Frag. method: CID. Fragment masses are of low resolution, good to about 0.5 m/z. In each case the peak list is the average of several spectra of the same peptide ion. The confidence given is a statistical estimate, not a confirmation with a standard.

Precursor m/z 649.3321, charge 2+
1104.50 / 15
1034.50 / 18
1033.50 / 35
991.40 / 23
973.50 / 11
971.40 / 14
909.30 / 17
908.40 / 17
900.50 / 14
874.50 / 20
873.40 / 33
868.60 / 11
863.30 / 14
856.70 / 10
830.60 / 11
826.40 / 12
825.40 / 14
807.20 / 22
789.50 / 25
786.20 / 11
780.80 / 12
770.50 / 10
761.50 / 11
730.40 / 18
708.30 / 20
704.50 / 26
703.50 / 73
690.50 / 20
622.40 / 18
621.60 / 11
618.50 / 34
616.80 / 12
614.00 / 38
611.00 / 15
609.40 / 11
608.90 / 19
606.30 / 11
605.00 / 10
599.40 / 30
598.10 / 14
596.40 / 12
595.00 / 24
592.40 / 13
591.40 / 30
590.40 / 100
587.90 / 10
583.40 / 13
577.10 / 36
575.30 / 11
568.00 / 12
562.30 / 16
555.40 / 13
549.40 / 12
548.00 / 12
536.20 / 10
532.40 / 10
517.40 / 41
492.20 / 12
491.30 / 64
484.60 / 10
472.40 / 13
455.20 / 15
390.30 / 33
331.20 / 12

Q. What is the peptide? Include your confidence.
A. TYC[Carbamidomethyl]GLIVTSQR (0.99)

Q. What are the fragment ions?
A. 590.40 (y5); 703.50 (y6); 491.30 (y4); 517.40 (y9++); 1033.50 (y9); 390.30 (y3); 873.40 (y8); 591.40 (y5 M+1); 704.50 (y6 M+1); 807.20 (b7); 874.50 (y8 M+1); 708.30 (b6); 1034.50 (y9 M+1); 908.40 (b8); 492.20 (y4 M+1)

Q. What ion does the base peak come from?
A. Identity of m/z 590.40: y5 - the last 5 residues (VTSQR), charge 1+.